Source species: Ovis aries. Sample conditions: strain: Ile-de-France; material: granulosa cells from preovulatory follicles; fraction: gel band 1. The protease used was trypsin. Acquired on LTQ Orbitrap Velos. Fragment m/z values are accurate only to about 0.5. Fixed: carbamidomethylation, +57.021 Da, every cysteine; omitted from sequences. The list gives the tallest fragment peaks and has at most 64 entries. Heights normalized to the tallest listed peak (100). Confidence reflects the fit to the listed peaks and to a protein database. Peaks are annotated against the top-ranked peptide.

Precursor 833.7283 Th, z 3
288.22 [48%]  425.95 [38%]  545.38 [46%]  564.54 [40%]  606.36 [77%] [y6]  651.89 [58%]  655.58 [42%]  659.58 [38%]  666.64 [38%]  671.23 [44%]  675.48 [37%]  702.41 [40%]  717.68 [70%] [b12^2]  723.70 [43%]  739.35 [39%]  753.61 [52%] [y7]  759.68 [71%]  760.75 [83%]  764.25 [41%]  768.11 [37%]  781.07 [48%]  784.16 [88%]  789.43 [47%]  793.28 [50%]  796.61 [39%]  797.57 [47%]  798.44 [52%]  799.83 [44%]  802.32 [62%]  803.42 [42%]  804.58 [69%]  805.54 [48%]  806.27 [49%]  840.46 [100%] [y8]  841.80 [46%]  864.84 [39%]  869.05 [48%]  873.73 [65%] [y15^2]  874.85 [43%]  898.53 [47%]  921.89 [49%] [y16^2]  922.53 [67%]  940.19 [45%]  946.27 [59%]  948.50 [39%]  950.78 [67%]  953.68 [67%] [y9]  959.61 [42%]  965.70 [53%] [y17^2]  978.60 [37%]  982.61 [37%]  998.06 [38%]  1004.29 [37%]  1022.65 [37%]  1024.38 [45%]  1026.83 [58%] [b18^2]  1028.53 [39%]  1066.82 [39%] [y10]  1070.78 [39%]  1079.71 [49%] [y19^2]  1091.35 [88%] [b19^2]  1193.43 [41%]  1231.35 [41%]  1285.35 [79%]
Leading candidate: ILDDLSPHDQFNLISFSAEATK plus a calcium ion in place of two protons (+37.947 Da), site not determined, 90%
Neutral mass: 2498.163 Da